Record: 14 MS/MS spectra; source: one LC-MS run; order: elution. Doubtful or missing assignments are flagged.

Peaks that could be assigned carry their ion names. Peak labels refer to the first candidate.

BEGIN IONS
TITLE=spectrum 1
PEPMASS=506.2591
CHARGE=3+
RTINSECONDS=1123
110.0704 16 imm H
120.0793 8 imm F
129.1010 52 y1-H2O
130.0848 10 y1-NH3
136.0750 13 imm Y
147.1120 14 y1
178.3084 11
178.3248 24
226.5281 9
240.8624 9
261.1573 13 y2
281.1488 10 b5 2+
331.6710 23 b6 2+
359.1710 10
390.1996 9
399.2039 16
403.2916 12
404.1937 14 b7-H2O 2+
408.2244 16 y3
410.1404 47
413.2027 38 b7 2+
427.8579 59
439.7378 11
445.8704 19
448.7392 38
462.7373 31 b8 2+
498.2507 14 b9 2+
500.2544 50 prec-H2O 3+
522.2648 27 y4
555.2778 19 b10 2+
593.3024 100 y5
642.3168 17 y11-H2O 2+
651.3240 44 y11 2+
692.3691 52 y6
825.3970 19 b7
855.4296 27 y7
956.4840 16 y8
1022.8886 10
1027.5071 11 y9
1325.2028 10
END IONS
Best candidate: SKHHATYVANFNK
Assignment confidence: 99%
Also possible: -
Modifications: none | Share of listed intensity explained: 69%

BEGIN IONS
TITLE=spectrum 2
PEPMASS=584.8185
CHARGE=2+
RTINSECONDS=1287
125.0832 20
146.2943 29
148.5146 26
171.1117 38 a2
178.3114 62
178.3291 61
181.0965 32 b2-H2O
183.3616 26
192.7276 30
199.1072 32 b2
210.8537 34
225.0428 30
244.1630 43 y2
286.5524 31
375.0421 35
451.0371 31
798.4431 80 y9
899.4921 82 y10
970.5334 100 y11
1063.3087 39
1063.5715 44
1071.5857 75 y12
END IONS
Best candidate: PTATGGAAQVAPK
Assignment confidence: 90%
Also possible: -
Modifications: none | Share of listed intensity explained: 49%

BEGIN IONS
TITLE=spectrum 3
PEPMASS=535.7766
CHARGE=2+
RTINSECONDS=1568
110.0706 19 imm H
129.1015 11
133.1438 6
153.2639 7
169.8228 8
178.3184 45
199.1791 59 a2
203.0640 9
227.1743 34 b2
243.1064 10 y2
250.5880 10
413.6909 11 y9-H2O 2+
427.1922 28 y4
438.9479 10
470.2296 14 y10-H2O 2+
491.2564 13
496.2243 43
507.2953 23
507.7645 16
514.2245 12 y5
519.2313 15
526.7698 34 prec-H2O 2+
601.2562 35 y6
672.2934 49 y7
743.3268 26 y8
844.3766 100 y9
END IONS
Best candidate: ILTAASSPSSH
Assignment confidence: 99%
Also possible: -
Modifications: none | Share of listed intensity explained: 67%

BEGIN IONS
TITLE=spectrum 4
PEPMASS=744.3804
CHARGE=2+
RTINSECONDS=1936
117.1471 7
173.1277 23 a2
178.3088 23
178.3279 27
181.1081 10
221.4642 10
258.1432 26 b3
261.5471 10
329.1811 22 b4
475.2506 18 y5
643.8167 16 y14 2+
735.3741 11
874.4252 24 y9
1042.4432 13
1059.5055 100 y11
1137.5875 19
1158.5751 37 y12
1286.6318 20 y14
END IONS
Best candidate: SIGAVGQNGEVGAAEK as its M+1 isotope
Assignment confidence: 90%
Also possible: -
Modifications: none | Share of listed intensity explained: 69% | Taxon: Rhodotorula toruloides

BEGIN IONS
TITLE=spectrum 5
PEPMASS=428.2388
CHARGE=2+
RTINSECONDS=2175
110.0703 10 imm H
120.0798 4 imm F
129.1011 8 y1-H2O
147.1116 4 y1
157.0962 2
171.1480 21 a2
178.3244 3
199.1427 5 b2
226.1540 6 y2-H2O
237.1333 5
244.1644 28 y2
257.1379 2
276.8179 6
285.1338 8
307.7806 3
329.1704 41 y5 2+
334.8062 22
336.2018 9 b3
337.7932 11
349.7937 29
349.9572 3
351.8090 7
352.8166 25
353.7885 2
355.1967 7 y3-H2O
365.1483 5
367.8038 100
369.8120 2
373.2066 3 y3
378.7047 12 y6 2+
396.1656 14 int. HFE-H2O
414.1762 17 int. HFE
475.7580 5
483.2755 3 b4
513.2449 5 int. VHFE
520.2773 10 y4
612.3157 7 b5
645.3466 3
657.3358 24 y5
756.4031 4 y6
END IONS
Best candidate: VVHFEPK
Assignment confidence: 99%
Also possible: -
Modifications: none | Share of listed intensity explained: 50%

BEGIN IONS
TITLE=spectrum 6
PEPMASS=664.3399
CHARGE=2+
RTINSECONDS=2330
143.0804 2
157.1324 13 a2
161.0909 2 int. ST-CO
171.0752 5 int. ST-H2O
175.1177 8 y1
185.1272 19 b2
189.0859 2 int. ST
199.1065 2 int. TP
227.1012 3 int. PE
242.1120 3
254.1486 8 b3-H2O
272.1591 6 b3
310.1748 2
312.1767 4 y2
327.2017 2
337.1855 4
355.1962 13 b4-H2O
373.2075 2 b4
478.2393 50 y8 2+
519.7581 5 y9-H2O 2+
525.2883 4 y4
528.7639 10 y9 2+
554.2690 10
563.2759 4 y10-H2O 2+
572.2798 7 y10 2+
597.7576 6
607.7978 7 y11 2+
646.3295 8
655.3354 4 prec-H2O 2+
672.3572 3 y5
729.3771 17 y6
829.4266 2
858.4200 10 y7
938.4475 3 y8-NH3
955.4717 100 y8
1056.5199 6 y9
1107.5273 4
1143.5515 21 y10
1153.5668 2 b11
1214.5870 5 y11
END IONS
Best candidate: IASTPEGFNVHR
Assignment confidence: 99%
Also possible: -
Modifications: none | Share of listed intensity explained: 89%

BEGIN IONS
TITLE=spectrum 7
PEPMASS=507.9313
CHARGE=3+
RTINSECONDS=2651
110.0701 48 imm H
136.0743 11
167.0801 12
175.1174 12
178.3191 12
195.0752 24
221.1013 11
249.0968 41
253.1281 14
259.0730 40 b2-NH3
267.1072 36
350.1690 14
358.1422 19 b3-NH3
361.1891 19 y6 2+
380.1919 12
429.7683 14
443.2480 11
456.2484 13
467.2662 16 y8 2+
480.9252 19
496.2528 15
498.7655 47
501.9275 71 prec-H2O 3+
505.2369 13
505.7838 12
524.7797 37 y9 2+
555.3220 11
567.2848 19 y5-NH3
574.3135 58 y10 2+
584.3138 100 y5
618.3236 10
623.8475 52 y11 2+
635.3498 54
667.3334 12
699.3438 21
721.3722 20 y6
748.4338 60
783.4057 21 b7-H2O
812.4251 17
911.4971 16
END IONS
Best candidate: QM[+15.9949]VVDVLHPTRPN
Assignment confidence: 99%
Also possible: -
Modifications: oxidation on M2 | Share of listed intensity explained: 49%

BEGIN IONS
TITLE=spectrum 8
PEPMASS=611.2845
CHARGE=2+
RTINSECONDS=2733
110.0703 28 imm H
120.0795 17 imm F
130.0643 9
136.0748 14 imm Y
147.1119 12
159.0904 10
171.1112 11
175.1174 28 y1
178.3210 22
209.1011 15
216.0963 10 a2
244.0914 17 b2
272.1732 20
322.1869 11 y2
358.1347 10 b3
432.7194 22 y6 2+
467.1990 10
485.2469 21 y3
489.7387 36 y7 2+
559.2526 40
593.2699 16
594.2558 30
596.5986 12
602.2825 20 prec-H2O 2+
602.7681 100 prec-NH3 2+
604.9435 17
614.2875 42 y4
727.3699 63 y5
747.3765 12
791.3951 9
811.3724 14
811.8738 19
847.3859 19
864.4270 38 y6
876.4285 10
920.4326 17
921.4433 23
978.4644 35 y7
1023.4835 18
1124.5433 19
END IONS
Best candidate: NENHLEYFR
Assignment confidence: 99%
Also possible: -
Modifications: none | Share of listed intensity explained: 57%

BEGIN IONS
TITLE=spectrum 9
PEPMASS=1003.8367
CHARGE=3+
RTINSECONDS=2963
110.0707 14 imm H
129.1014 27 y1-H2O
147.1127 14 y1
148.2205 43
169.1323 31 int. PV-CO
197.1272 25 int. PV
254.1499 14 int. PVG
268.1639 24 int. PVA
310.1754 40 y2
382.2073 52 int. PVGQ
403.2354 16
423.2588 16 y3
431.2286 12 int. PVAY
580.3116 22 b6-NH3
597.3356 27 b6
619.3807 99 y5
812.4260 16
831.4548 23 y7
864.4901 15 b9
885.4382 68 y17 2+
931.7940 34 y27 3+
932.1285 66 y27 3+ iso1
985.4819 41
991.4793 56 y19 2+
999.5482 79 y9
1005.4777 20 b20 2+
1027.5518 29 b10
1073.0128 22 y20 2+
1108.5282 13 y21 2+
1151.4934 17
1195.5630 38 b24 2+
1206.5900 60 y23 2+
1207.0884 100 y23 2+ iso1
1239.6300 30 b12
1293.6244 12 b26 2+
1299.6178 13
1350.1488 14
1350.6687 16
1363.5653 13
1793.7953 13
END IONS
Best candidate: SKPVGQPVAYPDPSSSSSTHPAPDPVLYK as its M+1 isotope
Assignment confidence: 90%
Also possible: -
Modifications: none | Share of listed intensity explained: 84%

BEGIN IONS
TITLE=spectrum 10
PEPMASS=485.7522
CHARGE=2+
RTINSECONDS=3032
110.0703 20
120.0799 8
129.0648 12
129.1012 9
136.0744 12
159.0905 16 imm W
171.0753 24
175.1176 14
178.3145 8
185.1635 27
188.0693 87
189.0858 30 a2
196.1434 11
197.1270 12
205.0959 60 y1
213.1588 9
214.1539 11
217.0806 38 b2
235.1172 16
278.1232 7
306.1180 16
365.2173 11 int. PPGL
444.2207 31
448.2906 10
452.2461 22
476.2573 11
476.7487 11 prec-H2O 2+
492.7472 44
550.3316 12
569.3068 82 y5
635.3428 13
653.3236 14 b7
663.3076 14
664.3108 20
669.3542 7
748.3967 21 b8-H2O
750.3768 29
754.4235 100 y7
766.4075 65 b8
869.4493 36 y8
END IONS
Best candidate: TDGKPPGLW
Assignment confidence: 99%
Also possible: -
Modifications: none | Share of listed intensity explained: 48%

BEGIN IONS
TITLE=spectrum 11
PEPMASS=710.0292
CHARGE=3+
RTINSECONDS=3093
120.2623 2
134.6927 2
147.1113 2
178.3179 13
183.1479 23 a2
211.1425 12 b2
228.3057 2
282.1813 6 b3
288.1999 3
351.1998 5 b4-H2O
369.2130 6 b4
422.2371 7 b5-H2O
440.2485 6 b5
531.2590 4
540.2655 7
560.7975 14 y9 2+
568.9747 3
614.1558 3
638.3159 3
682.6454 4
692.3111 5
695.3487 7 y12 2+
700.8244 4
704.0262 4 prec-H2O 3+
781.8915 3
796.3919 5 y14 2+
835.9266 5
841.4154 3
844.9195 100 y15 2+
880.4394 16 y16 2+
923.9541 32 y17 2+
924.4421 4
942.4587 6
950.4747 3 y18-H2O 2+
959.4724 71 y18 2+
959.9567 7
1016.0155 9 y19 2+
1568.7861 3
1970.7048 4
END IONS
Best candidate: PIASAPTTPGDHEERPPLSR
Assignment confidence: 90%
Also possible: -
Modifications: none | Share of listed intensity explained: 78%

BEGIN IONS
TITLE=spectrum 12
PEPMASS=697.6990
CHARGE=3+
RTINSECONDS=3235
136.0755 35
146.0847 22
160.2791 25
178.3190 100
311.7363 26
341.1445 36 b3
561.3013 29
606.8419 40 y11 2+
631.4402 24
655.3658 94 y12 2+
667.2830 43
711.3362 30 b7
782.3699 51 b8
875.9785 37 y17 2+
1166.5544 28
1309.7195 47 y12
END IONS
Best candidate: PQDPTTAAPPPAAIRPFDTK
Assignment confidence: 60%
Also possible: anything else (40%)

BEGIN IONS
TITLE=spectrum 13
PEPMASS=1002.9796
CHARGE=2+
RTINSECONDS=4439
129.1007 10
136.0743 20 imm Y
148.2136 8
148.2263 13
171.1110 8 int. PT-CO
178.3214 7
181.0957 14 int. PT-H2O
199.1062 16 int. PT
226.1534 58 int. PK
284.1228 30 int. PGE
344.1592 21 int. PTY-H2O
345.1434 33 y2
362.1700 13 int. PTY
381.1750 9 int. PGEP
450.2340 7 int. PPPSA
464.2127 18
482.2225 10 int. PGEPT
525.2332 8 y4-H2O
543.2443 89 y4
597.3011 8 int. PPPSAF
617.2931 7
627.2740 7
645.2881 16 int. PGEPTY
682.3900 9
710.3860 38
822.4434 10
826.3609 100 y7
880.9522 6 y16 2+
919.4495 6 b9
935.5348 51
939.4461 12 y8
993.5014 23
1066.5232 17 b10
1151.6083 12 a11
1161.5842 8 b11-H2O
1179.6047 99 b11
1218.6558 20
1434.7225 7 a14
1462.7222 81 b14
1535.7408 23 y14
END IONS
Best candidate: DEPKPPPSAFLPGEPTYY
Assignment confidence: 90%
Also possible: -
Modifications: none | Share of listed intensity explained: 77%

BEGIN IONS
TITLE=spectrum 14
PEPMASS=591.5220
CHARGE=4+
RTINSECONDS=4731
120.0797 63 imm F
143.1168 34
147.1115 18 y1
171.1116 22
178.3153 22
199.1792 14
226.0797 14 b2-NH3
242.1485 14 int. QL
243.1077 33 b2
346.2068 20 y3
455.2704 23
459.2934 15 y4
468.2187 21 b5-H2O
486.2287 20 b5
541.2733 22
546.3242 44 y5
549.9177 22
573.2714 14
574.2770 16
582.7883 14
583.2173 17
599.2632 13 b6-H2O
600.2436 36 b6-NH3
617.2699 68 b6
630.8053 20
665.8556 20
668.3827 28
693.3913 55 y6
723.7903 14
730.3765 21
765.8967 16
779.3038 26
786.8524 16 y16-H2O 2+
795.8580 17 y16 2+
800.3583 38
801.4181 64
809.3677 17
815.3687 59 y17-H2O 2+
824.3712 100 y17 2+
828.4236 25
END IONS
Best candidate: NQVSGMVGGGSEGGMGQLFSLAQK with an aluminium ion in place of three protons (+23.958 Da) (unlocalised)
Assignment confidence: 40%
Also possible: anything else (60%)

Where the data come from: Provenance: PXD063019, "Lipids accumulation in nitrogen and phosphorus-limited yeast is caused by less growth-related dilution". Species in the dataset: Yarrowia lipolytica and Rhodotorula toruloides. The study tests whether lipid accumulation in nitrogen- or phosphorus-limited oleaginous yeasts comes from higher lipid biosynthetic flux or from less dilution by growth, using 13C-glucose tracing and quantitative proteomics in Rhodotorula toruloides and Yarrowia lipolytica. These runs are label-free, absolute-quantification proteomics of R. toruloides lysate spiked with the UPS2 standard and fractionated by reverse-phase HPLC. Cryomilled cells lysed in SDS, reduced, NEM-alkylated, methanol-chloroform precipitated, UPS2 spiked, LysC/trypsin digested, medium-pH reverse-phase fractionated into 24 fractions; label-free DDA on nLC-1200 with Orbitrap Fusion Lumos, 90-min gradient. Proteolysis: trypsin. Peptides were fragmented with HCD.